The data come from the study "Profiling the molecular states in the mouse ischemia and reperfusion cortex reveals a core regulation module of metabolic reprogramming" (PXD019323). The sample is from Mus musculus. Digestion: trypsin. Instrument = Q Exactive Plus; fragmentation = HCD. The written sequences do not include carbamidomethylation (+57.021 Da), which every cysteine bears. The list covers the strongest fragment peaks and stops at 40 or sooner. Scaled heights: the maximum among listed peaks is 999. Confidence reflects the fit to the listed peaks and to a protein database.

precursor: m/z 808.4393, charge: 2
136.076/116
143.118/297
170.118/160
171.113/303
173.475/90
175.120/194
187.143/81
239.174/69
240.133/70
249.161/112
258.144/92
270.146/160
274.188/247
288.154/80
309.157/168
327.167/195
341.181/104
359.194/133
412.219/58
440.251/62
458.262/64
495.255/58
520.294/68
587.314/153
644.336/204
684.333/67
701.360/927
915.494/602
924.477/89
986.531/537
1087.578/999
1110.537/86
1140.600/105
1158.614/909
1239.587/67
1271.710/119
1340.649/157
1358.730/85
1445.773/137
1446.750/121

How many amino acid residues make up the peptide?
16 residues.

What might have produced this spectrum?
AVSSLATAK(hib)GGPSEVR
Reliability: 0.90

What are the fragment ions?
ion	m/z
a2	143.118
b2	171.113
y1	175.120
b3-H2O	240.133
b3	258.144
int SSL-H2O	270.146
y2	274.188
int SSL	288.154
b4-H2O	327.167
int SSLA	359.194
b5-H2O	440.251
b5	458.262
y5	587.314
y6	644.336
y7-NH3	684.333
y7	701.360
y8	915.494
y9	986.531
y10	1087.578
y11-H2O	1140.600
y11	1158.614
y12	1271.710
y13	1358.730
y14	1445.773

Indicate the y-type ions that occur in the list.
y1, y2, y5, y6, y7, y8, y9, y10, y11, y12, y13 and y14.